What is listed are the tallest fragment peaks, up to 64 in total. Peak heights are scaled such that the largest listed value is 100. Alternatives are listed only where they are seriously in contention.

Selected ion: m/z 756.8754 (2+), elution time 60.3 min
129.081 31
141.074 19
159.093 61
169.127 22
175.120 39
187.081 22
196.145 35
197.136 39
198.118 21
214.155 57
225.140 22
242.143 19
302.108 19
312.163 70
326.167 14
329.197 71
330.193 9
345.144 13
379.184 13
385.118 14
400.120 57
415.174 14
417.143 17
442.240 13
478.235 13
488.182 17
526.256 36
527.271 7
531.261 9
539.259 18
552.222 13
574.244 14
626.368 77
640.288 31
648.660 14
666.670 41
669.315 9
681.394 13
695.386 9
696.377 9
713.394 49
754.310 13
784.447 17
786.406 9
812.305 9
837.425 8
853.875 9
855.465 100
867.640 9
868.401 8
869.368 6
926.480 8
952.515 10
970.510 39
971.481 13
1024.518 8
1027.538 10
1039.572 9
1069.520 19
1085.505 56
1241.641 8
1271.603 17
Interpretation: QLWDDAASPSLPGR 99%
PTMs: none
Elemental formula: C66H101N19O22
Explained intensity: 49%
Cleavages seen: 9 of 13
Protein: Tubulin-like protein (Cgl2723, Q8NM57)
Location: 1042-1055
Precursor neutral mass: 1511.736 Da
Residues the ladder does not order: Q1-L2, P9-L11, P12-G13
Peak annotations:
129.081 31 ?
141.074 19 ?
159.093 61 imm W
169.127 22 ?
175.120 39 y1
187.081 22 ?
196.145 35 ?
197.136 39 ?
198.118 21 ?
214.155 57 a2
225.140 22 ?
242.143 19 ?
302.108 19 ?
312.163 70 y3-NH3
326.167 14 ?
329.197 71 y3
330.193 9 ?
345.144 13 internal DAAS
379.184 13 ?
385.118 14 ?
400.120 57 ?
415.174 14 ?
417.143 17 internal WDD
442.240 13 ?
478.235 13 ?
488.182 17 internal WDDA
526.256 36 ?
527.271 7 ?
531.261 9 ?
539.259 18 ?
552.222 13 ?
574.244 14 ?
626.368 77 y6
640.288 31 ?
648.660 14 ?
666.670 41 ?
669.315 9 ?
681.394 13 ?
695.386 9 y7-H2O
696.377 9 y7-NH3
713.394 49 y7
754.310 13 ?
784.447 17 y8
786.406 9 ?
812.305 9 ?
837.425 8 ?
853.875 9 ?
855.465 100 y9
867.640 9 ?
868.401 8 ?
869.368 6 b8-H2O
926.480 8 ?
952.515 10 ?
970.510 39 y10
971.481 13 ?
1024.518 8 ?
1027.538 10 ?
1039.572 9 ?
1069.520 19 ?
1085.505 56 y11
1241.641 8 ?
1271.603 17 y12

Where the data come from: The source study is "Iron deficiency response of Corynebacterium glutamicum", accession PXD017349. The analysed material came from Corynebacterium glutamicum ATCC 13032. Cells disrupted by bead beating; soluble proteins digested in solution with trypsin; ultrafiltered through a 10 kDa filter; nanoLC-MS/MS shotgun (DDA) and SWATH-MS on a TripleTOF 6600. Sample details: strain: ATCC 13032; genotype: wild type; material: cells; medium: glucose minimal medium; time: late exponential phase; treatment: regular iron; dose: 36 µM iron. The protein sample was treated with trypsin for digestion. Mass spectrometer: TripleTOF 6600.